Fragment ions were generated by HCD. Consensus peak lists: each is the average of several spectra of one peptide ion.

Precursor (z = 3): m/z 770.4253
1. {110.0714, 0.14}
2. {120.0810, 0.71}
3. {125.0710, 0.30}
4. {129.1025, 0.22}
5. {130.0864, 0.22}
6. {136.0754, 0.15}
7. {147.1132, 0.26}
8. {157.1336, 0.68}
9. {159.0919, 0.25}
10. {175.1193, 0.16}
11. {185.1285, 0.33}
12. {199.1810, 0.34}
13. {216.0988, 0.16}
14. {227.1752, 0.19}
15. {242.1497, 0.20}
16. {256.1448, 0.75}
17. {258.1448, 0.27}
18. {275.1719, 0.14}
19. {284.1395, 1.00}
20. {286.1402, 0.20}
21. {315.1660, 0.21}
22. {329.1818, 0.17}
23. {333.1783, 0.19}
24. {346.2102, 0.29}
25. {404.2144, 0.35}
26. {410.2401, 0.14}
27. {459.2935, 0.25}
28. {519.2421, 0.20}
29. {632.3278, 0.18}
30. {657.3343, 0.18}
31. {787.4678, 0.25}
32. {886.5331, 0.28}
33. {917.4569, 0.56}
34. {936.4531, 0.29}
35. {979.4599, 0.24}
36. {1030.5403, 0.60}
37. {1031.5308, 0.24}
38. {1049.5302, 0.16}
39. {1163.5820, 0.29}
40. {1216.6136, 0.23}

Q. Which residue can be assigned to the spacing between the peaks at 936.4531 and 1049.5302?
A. Observed difference: 113.0771. Matching residue: leucine or isoleucine (L/I). Residue mass: 113.0841.

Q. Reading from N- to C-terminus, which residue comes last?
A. Lysine (K).

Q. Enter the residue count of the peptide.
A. 23 residues.

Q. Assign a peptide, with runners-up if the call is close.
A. ALGAGAAHSEALNFIVNTILAQK (almost certain)

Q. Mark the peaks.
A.
immonium F 120.0810
a2 157.1336
internal IL-CO 199.1810
b2 185.1285
b11 936.4531
y3 346.2102
b13 1163.5820
y8 886.5331
y2-NH3 258.1448
y1 147.1132
y7 787.4678
y4 459.2935
b12-H2O 1031.5308
y1-H2O 129.1025
y1-NH3 130.0864
internal VNT 315.1660
b3 242.1497
internal IL 227.1752
y3-NH3 329.1818
b12 1049.5302
internal NT 216.0988
immonium H 110.0714
y2 275.1719

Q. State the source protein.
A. Acetate kinase (ackA, P0A6A3), residues 56 to 78.

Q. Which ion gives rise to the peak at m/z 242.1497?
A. What appears at m/z 242.1497 is b3, namely the first 3 residues (ALG), charge 1+.

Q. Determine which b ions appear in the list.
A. b2, b3, b11, b12 and b13.